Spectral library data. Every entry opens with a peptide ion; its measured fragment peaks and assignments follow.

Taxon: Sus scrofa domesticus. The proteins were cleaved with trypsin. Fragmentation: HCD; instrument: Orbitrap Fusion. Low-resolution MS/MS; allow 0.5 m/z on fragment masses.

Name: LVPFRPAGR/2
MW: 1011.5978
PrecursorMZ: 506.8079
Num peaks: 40
129.07 8
130.04 5
136.07 8
157.10 4 y1-H2O
175.05 16 y1
185.12 57 a2
186.18 5
213.18 13 b2
217.13 8
245.21 8
331.30 6
370.88 5
379.56 5
383.26 5 y4-NH3
384.25 7
392.31 64
400.63 100 y7²⁺ or y4
401.27 37
402.32 6
441.27 4
450.47 11 y8²⁺
474.21 6
539.34 8 y5-NH3
569.28 4
643.36 5
644.43 17
645.37 7
686.45 11 y6-NH3
687.37 4 y6-NH3 iso1
740.46 8
741.44 5
758.46 6
782.50 4 y7-H2O
783.46 34 y7-NH3
784.39 21 y7-NH3 iso1
800.44 23 y7
801.48 9 y7 iso1
838.56 5 b8
856.49 8
857.54 5
Certainty: confident